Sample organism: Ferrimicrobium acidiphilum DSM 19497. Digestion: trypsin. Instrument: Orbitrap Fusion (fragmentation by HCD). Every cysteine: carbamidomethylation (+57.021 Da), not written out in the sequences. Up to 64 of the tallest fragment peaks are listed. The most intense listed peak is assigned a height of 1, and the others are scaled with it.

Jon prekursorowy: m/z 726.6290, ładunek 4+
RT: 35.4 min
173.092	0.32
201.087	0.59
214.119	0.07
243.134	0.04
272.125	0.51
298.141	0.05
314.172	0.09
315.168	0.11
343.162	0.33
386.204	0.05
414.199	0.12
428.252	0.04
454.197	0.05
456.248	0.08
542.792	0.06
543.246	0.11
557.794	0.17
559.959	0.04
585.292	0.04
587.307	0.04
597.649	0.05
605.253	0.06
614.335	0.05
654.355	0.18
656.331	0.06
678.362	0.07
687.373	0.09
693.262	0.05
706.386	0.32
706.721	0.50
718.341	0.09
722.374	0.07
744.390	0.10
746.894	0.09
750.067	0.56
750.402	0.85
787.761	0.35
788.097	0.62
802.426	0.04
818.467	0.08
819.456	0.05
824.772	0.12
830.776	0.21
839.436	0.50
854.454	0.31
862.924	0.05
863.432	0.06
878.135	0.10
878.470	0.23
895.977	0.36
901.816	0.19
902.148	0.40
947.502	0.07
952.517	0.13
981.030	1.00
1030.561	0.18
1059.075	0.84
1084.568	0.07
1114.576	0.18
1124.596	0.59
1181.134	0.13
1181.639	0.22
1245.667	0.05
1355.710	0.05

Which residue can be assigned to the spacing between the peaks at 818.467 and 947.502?
The distance between the peaks is 129.035, which fits the residue mass of glutamate (E), 129.043.

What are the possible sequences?
#1 AEAAAEIMGVGLLGQHGTIHETEIASVAK - 99%

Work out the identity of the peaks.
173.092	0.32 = a2
201.087	0.59 = b2
214.119	0.07 = int. AAA
243.134	0.04 = int. EI
272.125	0.51 = b3
298.141	0.05 = none
314.172	0.09 = int. AEI
315.168	0.11 = a4
343.162	0.33 = b4
386.204	0.05 = a5
414.199	0.12 = b5
428.252	0.04 = none
454.197	0.05 = none
456.248	0.08 = none
542.792	0.06 = y10++
543.246	0.11 = b6
557.794	0.17 = none
559.959	0.04 = y16+++
585.292	0.04 = none
587.307	0.04 = none
597.649	0.05 = y17+++
605.253	0.06 = none
614.335	0.05 = none
654.355	0.18 = y19+++
656.331	0.06 = b7
678.362	0.07 = y13++
687.373	0.09 = y20+++
693.262	0.05 = none
706.386	0.32 = y21+++
706.721	0.50 = y21+++ M+1
718.341	0.09 = none
722.374	0.07 = precursor-NH3++++
744.390	0.10 = none
746.894	0.09 = y14++
750.067	0.56 = y22+++
750.402	0.85 = y22+++ M+1
787.761	0.35 = y23+++
788.097	0.62 = y23+++ M+1
802.426	0.04 = none
818.467	0.08 = y8
819.456	0.05 = none
824.772	0.12 = none
830.776	0.21 = y24+++
839.436	0.50 = y16++
854.454	0.31 = y25+++
862.924	0.05 = none
863.432	0.06 = none
878.135	0.10 = y26+++
878.470	0.23 = y26+++ M+1
895.977	0.36 = y17++
901.816	0.19 = y27+++
902.148	0.40 = y27+++ M+1
947.502	0.07 = y9
952.517	0.13 = y18++
981.030	1.00 = y19++
1030.561	0.18 = y20++
1059.075	0.84 = y21++
1084.568	0.07 = y10
1114.576	0.18 = none
1124.596	0.59 = y22++
1181.134	0.13 = y23++
1181.639	0.22 = y23++ M+1
1245.667	0.05 = y24++
1355.710	0.05 = y13

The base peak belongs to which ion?
The signal at m/z 981.030 is annotated y19++: the last 19 residues (GLLGQHGTIHETEIASVAK), charge 2+.

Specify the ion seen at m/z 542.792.
m/z 542.792: y10++, the last 10 residues (HETEIASVAK), charge 2+.

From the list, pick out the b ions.
b2, b3, b4, b5, b6 and b7.